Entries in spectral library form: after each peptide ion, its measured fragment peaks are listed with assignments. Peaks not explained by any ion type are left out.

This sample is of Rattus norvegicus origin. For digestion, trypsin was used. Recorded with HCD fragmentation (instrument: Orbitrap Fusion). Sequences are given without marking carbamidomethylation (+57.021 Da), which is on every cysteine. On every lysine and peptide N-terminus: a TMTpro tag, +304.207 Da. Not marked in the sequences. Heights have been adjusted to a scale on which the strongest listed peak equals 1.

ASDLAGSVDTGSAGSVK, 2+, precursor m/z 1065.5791
(305.21,0.377)(whole tag) (348.26,0.094)(a1) (376.25,0.348)(b1) (451.32,1.000)(y1)
(463.28,0.146)(b2) (550.39,0.192)(y2) (578.31,0.857)(b3) (637.42,0.115)(y3)
(663.40,0.125)(a4) (676.43,0.144)(y4-H2O) (691.39,0.345)(b4) (694.44,0.406)(y4)
(762.43,0.412)(b5) (765.48,0.133)(y5) (819.45,0.143)(b6) (852.51,0.126)(y6)
(906.48,0.195)(b7) (909.53,0.112)(y7) (987.54,0.167)(b8-H2O) (1005.55,0.096)(b8)
(1010.58,0.316)(y8) (1056.58,0.122)(prec-H2O(2+)) (1120.58,0.284)(b9) (1125.60,0.152)(y9)
(1221.63,0.064)(b10) (1224.68,0.064)(y10) (1368.72,0.106)(y12) (1436.71,0.060)(b13)
(1493.73,0.053)(b14) (1679.84,0.061)(b16) (1754.91,0.052)(y16)
Est. probability: 99%

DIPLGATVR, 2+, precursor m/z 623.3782
(158.09,0.062)(y1-NH3) (175.12,0.367)(y1) (257.16,0.091)(y2-NH3) (268.17,0.061)(PLG internal)
(274.19,0.041)(y2) (305.21,0.122)(whole tag) (339.20,0.071)(PLGA internal) (358.21,0.044)(y3-NH3)
(420.24,0.463)(b1) (440.25,0.051)(PLGAT internal) (503.29,0.051)(y5) (505.33,0.091)(a2)
(533.33,0.336)(b2) (539.32,0.037)(PLGATV internal) (696.40,0.124)(y7-NH3) (713.43,0.244)(y7)
(743.46,0.081)(b4) (800.48,0.085)(b5) (826.51,1.000)(y8) (871.52,0.066)(b6)
(954.56,0.048)(b7-H2O) (972.57,0.038)(b7)
Est. probability: 99%

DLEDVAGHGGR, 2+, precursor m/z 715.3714
(158.09,0.043)(y1-NH3) (167.09,0.056)(GH-CO internal) (175.12,0.141)(y1) (195.09,0.133)(GH internal)
(232.14,0.040)(y2) (252.11,0.046)(GHG internal) (266.12,0.040)(AGH internal) (289.16,0.115)(y3)
(305.21,0.070)(whole tag) (409.19,0.086)(y4-NH3) (420.24,0.356)(b1) (426.22,0.102)(y4)
(466.22,0.053)(y5-NH3) (483.24,0.133)(y5) (533.33,0.054)(b2) (537.25,0.056)(y6-NH3)
(554.28,0.142)(y6) (571.29,0.049)(b8(2+)) (599.80,0.061)(b9(2+)) (628.32,0.036)(b10(2+))
(636.32,0.060)(y7-NH3) (653.35,1.000)(y7) (662.37,0.083)(b3) (706.37,0.064)(prec-H2O(2+))
(706.86,0.094)(prec-NH3(2+)) (751.35,0.040)(y8-NH3) (768.37,0.214)(y8) (777.40,0.355)(b4)
(876.46,0.099)(b5) (897.42,0.073)(y9) (947.50,0.090)(b6) (1004.52,0.133)(b7)
(1010.50,0.628)(y10)
Est. probability: 99%